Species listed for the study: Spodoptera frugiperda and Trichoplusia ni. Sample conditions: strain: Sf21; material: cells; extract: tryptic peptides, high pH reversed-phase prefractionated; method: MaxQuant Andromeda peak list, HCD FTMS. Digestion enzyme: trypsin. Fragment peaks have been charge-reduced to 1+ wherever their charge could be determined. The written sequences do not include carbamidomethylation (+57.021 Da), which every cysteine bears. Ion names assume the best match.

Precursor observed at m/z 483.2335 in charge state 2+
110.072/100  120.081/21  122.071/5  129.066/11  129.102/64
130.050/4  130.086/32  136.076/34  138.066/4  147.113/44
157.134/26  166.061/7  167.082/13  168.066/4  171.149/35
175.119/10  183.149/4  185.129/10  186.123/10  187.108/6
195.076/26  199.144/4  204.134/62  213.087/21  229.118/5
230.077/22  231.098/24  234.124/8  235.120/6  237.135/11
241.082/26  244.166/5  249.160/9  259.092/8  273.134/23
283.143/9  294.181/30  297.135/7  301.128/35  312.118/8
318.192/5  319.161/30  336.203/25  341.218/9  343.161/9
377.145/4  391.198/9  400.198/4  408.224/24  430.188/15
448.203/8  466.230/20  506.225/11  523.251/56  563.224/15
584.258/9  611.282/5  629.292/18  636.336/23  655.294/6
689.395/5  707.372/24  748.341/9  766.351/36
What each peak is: {"120.081": "F immonium", "129.102": "y1-H2O", "130.086": "y1-NH3", "147.113": "y1", "231.098": "a2", "241.082": "b2-H2O", "259.092": "b2", "294.181": "y2", "312.118": "b3-H2O", "343.161": "internal LDN", "377.145": "internal DNF", "391.198": "y3-NH3", "408.224": "y3", "506.225": "y4-NH3", "523.251": "y4", "636.336": "y5", "707.372": "y6"}
Top hit: EEALDNFK, confident
Intensity explained: 36%
Bond coverage: 6 of 7
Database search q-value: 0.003
Measured neutral mass: 964.452 Da